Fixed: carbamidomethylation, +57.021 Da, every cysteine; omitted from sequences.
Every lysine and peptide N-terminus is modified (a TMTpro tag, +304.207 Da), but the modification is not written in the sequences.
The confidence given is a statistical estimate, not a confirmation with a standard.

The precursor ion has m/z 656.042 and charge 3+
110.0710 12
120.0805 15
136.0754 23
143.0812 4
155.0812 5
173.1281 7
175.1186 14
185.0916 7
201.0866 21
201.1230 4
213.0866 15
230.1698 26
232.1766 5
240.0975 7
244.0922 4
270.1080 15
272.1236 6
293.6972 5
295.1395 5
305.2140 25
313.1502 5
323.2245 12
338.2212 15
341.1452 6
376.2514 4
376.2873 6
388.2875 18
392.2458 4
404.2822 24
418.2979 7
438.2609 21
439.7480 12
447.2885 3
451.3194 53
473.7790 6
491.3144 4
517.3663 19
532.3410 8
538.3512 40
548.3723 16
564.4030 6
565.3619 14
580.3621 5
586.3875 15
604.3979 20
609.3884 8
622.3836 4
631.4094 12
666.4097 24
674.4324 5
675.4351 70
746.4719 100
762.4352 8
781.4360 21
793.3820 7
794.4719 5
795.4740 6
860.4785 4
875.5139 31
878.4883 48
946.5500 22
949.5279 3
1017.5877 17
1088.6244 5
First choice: VLSAAEAAAPDGASK
Assignment confidence: 0.99
Modified residues: only the fixed ones; Calculated mass: 1965.1028 Da; Cleavages seen: 14 of 14; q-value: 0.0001; Taxon: Mus musculus; Order not shown by the fragments: none
Fragment assignments:
y1 451.32
y2 538.35
y3 609.39
y4 666.41
y5 781.44
y6 878.49
y6 2+ 439.75
y7 949.53
b1 404.28
b2 517.37
b3 604.40
b4 675.44
b5 746.47
b6 875.51
b7 946.55
b8 1017.59
b9 1088.62
y6-H2O 860.48
b3-H2O 586.39
a1 376.29
AA internal 143.08
LS-CO internal 173.13
PD-CO internal 185.09
AE internal 201.09
LS internal 201.12
PD internal 213.09
DGA internal 244.09
PDG internal 270.11
AAE internal 272.12
APDG internal 341.15
tag ion 305.21

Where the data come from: Species sampled: Mus musculus. The sample: material: chondrocytes; extract: total protein (unenriched); fraction: 04. The enzyme used for digestion was trypsin. Recorded on Orbitrap Fusion Lumos.